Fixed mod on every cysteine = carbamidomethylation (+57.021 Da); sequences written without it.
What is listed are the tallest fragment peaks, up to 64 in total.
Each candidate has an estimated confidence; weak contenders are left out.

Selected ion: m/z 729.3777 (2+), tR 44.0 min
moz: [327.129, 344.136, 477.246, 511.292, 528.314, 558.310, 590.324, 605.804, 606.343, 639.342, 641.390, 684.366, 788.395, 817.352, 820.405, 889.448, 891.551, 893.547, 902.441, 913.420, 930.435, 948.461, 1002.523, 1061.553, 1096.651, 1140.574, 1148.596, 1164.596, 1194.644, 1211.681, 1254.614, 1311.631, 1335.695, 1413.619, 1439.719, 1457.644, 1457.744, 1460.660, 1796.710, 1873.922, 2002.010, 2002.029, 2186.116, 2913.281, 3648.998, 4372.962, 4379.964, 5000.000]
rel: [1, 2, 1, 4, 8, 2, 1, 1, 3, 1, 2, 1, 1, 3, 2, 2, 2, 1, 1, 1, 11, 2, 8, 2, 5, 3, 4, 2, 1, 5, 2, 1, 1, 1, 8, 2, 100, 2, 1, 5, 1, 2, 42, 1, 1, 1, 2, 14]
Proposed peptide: MDDGRIEIPLNGK 0.99
Mods: none; Formula: C61H104N18O21S; Calculated monoisotopic mass: 1456.7344 Da; Error: +4.4 ppm; Matched intensity: 55%; Precursor neutral mass: 1456.741 Da; Order not fixed by the main ion series: M1-D2, G4-E7, P9-L10
Identified fragments: parent at 1457.744; b8 at 930.435; y5 at 528.314; y10 at 1096.651; y11 at 1211.681; y5-NH3 at 511.292; b7 at 817.352; b10 at 1140.574; y11^2+ at 606.343; b11 at 1254.614; b12 at 1311.631; a8 at 902.441; y11-NH3 at 1194.644; b8-NH3 at 913.420

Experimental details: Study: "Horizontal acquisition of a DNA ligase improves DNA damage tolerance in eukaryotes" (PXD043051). Sample: Adineta vaga. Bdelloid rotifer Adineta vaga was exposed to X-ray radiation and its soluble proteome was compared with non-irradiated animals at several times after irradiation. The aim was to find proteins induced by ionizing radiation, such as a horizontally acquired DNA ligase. The protein sample was treated with trypsin for digestion. Recorded on timsTOF Pro.